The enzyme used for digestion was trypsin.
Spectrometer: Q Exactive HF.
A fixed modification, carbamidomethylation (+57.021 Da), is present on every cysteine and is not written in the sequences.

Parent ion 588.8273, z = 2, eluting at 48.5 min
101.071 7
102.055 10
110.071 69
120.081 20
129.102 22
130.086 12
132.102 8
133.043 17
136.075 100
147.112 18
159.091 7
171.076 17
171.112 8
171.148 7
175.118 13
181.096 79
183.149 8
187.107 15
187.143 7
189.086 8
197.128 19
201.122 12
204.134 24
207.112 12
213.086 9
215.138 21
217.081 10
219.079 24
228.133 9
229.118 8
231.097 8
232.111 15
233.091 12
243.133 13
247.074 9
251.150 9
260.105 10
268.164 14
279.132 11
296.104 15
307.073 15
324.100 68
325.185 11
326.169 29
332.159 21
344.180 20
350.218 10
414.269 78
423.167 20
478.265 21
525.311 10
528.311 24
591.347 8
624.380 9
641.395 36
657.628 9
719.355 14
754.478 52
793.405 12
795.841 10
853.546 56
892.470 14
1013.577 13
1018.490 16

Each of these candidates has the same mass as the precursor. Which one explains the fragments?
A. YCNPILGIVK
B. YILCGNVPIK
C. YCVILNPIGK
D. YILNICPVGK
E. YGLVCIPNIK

C, peptide YCVILNPIGK.

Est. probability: 99%
Marked peaks: y1-18 129.102, y1-17 130.086, C(cam) immonium 133.043, Y immonium 136.075, y1 147.112, internal-IG 171.112, y2-17 187.107, y2 204.134, internal-LN 228.133, internal-CV-28 232.111, internal-CV 260.105, internal-PIG 268.164, a2 296.104, b2 324.100, internal-LNP 325.185, y4 414.269, b3 423.167, y5 528.311, y6 641.395, y7 754.478, y8 853.546, y9 1013.577